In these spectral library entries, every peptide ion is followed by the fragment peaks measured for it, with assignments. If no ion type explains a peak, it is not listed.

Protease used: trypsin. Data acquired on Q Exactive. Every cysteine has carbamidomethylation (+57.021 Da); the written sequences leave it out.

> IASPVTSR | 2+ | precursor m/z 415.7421
157.097 24 = SP-CO internal,
157.134 54 = a(2),
159.076 6 = AS internal,
167.082 2 = SP-H2O internal,
167.118 3 = b(2)-H2O,
169.133 21 = PV-CO internal,
175.119 17 = y(1),
185.092 6 = SP internal,
185.129 57 = b(2),
197.129 11 = PV internal,
245.124 3 = y(2)-NH3,
262.151 5 = y(2),
271.158 6 = y(5)-H2O²⁺,
314.673 4 = y(6)-H2O²⁺,
346.172 5 = y(3)-NH3,
363.199 47 = y(3),
462.267 50 = y(4),
542.298 4 = y(5)-NH3,
559.322 100 = y(5),
646.354 79 = y(6),
717.390 63 = y(7)
Confidence: very strong

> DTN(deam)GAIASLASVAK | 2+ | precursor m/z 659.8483
129.103 26 = y(1)-H2O,
130.086 9 = y(1)-NH3,
147.113 17 = y(1),
189.087 64 = a(2),
199.072 41 = b(2)-H2O,
200.140 5 = y(2)-H2O,
201.124 14 = y(2)-NH3,
217.082 28 = b(2),
218.150 37 = y(2),
242.151 4 = GAI internal,
244.093 59 = N(deam)GA internal,
254.150 23 = IAS-H2O internal,
272.161 21 = IAS internal,
317.219 19 = y(3),
329.181 17 = ASVA internal,
343.199 17 = AIAS internal,
345.142 7 = TN(deam)GA internal,
357.177 9 = N(deam)GAI internal,
359.193 4 = SLAS internal,
404.251 38 = y(4),
442.159 25 = b(5)-H2O,
460.169 16 = b(5),
475.287 27 = y(5),
555.240 5 = b(6)-H2O,
588.372 15 = y(6),
675.406 47 = y(7),
746.443 100 = y(8),
859.528 28 = y(9),
930.558 11 = y(10),
987.576 11 = y(11),
1102.612 15 = y(12)
Confidence: very strong